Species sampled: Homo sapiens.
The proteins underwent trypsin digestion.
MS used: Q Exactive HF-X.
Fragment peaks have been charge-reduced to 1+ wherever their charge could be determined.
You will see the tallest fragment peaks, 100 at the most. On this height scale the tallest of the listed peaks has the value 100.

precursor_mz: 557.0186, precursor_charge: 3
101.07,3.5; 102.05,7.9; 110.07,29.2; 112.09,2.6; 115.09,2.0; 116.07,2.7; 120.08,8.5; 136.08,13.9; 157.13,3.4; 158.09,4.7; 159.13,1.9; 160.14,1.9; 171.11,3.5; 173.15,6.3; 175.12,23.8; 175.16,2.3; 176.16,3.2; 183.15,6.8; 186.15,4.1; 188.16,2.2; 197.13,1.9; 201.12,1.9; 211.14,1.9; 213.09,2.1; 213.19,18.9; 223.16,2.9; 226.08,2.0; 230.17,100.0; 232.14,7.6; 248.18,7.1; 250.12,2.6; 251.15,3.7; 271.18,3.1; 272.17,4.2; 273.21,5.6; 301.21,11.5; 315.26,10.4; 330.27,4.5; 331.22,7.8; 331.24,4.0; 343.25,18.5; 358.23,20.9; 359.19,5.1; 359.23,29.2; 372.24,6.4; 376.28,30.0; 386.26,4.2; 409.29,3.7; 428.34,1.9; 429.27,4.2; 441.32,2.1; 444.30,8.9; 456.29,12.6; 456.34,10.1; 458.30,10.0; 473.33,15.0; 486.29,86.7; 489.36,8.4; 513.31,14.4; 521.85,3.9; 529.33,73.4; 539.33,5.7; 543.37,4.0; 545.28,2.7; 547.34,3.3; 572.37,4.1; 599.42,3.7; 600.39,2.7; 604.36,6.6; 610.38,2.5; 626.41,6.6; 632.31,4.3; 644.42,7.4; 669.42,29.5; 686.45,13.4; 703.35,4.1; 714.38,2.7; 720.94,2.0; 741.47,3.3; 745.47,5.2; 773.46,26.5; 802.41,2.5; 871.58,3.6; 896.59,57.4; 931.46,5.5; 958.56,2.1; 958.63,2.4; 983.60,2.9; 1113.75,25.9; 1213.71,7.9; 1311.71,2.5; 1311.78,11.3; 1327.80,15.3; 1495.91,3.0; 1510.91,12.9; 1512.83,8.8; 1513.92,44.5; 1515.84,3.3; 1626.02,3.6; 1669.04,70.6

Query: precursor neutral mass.
1668.034 Da, i.e. (m/z − 1.00728) × 3.

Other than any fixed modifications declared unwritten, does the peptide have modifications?
Yes, record a TMT 6/10/11-plex tag on the N-terminus and a TMT 6/10/11-plex tag on K11.

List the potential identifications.
[TMT6plex]-IISTEPLPGRK[TMT6plex]
Reliability: secure

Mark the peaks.
mz,ion
376.28,y1
686.45,y4
896.59,y6
1213.71,y9
343.25,b1
456.34,b2
543.37,b3
644.42,b4
773.46,b5
983.60,b7
572.37,y3-NH3
669.42,y4-NH3
626.41,b4-H2O
315.26,a1
428.34,a2
745.47,a5
1669.04,precursor
102.05,immonium E
112.09,immonium R-NH3
230.17,cleaved tag

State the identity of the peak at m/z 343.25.
The peak at m/z 343.25 is the ion b1, which here means the first residue (I), charge 1+.

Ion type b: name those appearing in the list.
b1, b2, b3, b4, b5 and b7.